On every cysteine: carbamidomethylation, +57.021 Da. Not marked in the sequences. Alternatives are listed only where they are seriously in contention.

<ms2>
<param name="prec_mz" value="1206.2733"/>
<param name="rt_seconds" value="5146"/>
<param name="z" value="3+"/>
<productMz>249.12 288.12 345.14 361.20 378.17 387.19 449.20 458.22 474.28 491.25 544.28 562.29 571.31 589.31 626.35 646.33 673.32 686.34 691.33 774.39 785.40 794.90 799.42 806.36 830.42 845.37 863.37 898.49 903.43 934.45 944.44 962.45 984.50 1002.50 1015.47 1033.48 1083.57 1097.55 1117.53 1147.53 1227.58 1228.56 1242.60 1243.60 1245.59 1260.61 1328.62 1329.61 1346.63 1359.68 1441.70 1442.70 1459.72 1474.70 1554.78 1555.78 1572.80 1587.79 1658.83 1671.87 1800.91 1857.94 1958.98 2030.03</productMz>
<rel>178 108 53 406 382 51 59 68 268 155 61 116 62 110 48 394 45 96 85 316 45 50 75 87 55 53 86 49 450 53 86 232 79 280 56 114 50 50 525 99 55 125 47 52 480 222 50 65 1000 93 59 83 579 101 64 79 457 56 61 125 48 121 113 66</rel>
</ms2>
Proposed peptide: TFEIAEDGVANIVDLATGEVLLTQDVEQGDIWR (confident)
Formula: C159H250N40O56
Calculated monoisotopic mass: 3615.7944 Da
Explained intensity: 94%
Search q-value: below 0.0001
From protein: Isocitrate dehydrogenase [NADP] (icd2, Q0JZW1)
Organism: Cupriavidus necator
Residues whose order the peaks leave open: T1-F2, W32-R33
What each peak is: 249.12 -> b2 | 288.12 -> int(TGE) | 345.14 -> int(TQD) | 361.20 -> y2 | 378.17 -> b3 | 387.19 -> int(TGEV) | 458.22 -> int(LTQD) | 474.28 -> y3 | 491.25 -> b4 | 544.28 -> b5-H2O | 562.29 -> b5 | 589.31 -> y4 | 646.33 -> y5 | 673.32 -> b6-H2O | 691.33 -> b6 | 774.39 -> y6 | 806.36 -> b7 | 845.37 -> b8-H2O | 863.37 -> b8 | 903.43 -> y7 | 934.45 -> a9 | 944.44 -> b9-H2O | 962.45 -> b9 | 984.50 -> y8-H2O | 1002.50 -> y8 | 1015.47 -> b10-H2O | 1033.48 -> b10 | 1117.53 -> y9 | 1147.53 -> b11 | 1227.58 -> y10-H2O | 1228.56 -> y10-NH3 | 1242.60 -> b12-H2O | 1243.60 -> b12-H2O isotope | 1245.59 -> y10 | 1260.61 -> b12 | 1328.62 -> y11-H2O | 1329.61 -> y11-NH3 | 1346.63 -> y11 | 1359.68 -> b13 | 1441.70 -> y12-H2O | 1442.70 -> y12-NH3 | 1459.72 -> y12 | 1474.70 -> b14 | 1554.78 -> y13-H2O | 1555.78 -> y13-NH3 | 1572.80 -> y13 | 1587.79 -> b15 | 1658.83 -> b16 | 1671.87 -> y14 | 1800.91 -> y15 | 1857.94 -> y16 | 1958.98 -> y17 | 2030.03 -> y18

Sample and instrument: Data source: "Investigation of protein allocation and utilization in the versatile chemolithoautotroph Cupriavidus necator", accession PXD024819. The sample was sourced from Cupriavidus necator H16. The study asks how the chemolithoautotroph Cupriavidus necator H16 allocates its proteome across growth conditions. Cells were grown in chemostats limited by fructose, formate, succinate or ammonium, with the dilution (growth) rate raised stepwise from 0.05 to 0.25 per hour. Steady-state proteomes were quantified label-free and used to constrain a resource balance analysis model. The sample: strain: H16 (DSM 428); genome: GCA_000009285.2; material: whole cells; setting: chemostat steady state; medium: minimal medium, ammonium limitation (fructose carbon source); dilution rate: 0.20 per hour. The proteins were cleaved with trypsin. Spectra were acquired by HCD fragmentation; the instrument was Q Exactive HF.